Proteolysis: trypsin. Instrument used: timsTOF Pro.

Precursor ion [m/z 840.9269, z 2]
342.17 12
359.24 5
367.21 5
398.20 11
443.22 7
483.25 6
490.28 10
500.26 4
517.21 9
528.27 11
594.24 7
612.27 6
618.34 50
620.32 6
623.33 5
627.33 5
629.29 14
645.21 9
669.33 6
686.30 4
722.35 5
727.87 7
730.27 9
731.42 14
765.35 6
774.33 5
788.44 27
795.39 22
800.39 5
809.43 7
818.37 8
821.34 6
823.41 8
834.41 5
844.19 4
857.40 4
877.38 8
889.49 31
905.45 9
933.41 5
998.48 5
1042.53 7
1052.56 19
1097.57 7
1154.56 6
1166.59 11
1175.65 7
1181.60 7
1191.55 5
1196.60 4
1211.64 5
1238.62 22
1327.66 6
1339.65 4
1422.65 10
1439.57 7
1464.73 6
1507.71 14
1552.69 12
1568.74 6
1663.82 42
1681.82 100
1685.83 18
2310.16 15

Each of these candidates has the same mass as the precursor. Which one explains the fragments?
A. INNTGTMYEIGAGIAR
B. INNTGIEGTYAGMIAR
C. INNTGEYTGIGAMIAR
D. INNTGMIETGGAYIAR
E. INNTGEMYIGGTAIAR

Candidate C.

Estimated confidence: confident
Ions assigned: 342.17 = b3; 359.24 = y3; 443.22 = b4; 490.28 = y4; 612.27 = b6-NH3; 618.34 = y6; 629.29 = b6; 731.42 = y7; 774.33 = b7-H2O; 788.44 = y8; 889.49 = y9; 933.41 = b9-NH3; 1052.56 = y10; 1181.60 = y11; 1191.55 = b12; 1238.62 = y12; 1339.65 = y13